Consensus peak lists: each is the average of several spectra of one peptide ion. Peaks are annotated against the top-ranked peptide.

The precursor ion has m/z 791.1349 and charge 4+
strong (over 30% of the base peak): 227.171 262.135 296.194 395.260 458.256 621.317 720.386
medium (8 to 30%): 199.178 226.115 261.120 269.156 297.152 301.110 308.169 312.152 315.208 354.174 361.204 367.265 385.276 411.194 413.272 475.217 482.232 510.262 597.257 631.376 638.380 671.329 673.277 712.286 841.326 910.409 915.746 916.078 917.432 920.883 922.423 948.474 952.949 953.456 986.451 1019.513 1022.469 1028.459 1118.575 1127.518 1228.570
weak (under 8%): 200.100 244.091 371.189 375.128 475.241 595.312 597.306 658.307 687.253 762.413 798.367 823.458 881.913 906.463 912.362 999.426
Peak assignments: 673.277 (y5), 1028.459 (y9), 1127.518 (y10), 1228.570 (y11), 671.329 (y12++), 922.423 (y17++), 658.307 (y18+++), 1022.469 (y19++), 631.376 (b5), 762.413 (b6), 948.474 (b8), 1019.513 (b9), 510.262 (b9++), 1118.575 (b10), 595.312 (b11++)
Best hit: KLEFLMADAVAQ(+0.98)GADC(+57.02)VITVGGIQSNHC(+57.02)R (90%)
Mods: deamidation on Q12, carbamidomethylation on C16 and carbamidomethylation on C28
Calculated mass: 3160.5104 Da
Share of listed intensity explained: 17%
Cleavages seen: 12 of 28
Residues the ladder does not order: K1-L5, A7-D8, G13-V17, G21-Q24, S25-R29

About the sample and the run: organism=Zea mays. The fragments were produced by CID.